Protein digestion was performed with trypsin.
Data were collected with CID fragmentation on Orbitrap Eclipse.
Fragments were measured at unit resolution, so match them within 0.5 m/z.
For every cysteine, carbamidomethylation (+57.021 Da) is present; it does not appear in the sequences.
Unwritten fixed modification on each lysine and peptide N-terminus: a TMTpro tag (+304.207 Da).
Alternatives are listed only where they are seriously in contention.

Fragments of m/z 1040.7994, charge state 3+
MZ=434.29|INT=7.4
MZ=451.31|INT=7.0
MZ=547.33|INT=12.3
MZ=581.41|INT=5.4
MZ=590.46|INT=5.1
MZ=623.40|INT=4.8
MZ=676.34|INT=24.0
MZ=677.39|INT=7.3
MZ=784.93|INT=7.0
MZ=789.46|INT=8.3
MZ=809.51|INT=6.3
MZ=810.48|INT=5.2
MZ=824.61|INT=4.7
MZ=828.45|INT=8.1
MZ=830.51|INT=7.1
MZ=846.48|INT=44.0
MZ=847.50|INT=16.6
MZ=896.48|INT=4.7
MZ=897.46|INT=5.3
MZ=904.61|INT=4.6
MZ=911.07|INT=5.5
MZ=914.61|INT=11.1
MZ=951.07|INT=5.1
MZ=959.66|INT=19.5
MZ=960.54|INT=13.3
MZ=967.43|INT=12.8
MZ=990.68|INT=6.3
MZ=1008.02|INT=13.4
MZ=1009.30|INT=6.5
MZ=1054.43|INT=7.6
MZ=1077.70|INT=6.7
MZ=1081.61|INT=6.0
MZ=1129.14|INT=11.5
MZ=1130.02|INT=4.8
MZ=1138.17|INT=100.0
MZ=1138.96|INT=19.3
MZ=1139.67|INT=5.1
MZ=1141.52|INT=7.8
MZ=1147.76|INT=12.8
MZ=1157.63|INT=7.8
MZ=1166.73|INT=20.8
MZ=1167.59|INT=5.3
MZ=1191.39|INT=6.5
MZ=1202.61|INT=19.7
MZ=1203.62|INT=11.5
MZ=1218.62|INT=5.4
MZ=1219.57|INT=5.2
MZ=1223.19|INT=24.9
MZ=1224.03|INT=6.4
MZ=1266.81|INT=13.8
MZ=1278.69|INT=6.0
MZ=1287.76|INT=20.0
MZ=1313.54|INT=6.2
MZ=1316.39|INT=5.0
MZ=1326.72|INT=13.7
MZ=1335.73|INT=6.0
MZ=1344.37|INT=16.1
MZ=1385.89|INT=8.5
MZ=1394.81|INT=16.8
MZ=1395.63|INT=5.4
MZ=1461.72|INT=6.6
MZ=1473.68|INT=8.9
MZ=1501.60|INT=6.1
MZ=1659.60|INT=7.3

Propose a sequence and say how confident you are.
MQCDQSSGDCWCVDQLGLELTGTR (99%)

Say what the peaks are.
1138.17 b16++
846.48 y8
1223.19 b18++
676.34 y6
1166.73 b17++
1287.76 b19++
1202.61 y11
959.66 y9
1394.81 b21++
847.50 y8 iso1
1344.37 b20++
960.54 y9 iso1
967.43 b5
547.33 y5
1203.62 y11 iso1
1129.14 b16-H2O++
1473.68 b10 or b23++
1385.89 b21-H2O++
789.46 y7
828.45 y8-H2O
1157.63 b17-H2O++
1054.43 b6
434.29 y4
1659.60 b11
677.39 y6 iso1
1077.70 y19++
1461.72 y13
990.68 y17++
1313.54 b9
1081.61 b15++
1278.69 b19-H2O++
951.07 b13-H2O++
824.61 y14++
904.61 y15++

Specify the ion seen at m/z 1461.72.
It is y13 at m/z 1461.72: the last 13 residues (CVDQLGLELTGTR), charge 1+.

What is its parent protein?
Testican-2 (SPOCK2, Q92563), residues 346 to 369.

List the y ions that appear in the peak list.
y4, y5, y6, y7, y8, y9, y11, y13, y14, y15, y17 and y19.